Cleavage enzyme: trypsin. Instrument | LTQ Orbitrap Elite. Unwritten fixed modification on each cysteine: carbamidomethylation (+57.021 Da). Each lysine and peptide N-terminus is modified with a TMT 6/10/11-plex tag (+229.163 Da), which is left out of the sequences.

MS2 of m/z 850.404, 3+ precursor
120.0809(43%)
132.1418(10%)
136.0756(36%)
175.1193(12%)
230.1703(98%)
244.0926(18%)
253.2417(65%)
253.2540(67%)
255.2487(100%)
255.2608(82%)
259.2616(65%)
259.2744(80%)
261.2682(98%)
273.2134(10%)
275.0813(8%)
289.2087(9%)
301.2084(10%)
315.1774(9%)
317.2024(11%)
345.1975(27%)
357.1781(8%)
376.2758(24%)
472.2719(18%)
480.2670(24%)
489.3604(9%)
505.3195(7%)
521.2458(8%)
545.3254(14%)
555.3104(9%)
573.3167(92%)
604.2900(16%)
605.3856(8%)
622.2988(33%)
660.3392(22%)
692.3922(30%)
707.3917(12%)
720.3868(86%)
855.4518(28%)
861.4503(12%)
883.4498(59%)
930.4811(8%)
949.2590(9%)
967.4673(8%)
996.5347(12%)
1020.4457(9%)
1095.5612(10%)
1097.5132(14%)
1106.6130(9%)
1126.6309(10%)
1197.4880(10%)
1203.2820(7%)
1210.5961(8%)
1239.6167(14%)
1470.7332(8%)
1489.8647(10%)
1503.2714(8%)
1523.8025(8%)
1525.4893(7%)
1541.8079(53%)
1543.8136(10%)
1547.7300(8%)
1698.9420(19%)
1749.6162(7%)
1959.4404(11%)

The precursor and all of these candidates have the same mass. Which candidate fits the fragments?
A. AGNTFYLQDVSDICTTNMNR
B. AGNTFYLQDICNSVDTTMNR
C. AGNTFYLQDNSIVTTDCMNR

The answer is B.

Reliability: 99%
Assigned peaks: 120.08: imm. F; 136.08: imm. Y; 175.12: y1; 230.17: intact tag; 273.21: a1; 301.21: b1; 357.18: int. LQD; 472.27: b3; 521.25: y4; 545.33: a4; 555.31: b4-H2O; 573.32: b4; 604.29: y5-H2O; 622.30: y5; 692.39: a5; 720.39: b5; 855.45: a6; 883.45: b6; 996.53: b7; 1020.45: y9-NH3; 1197.49: y10; 1239.62: b9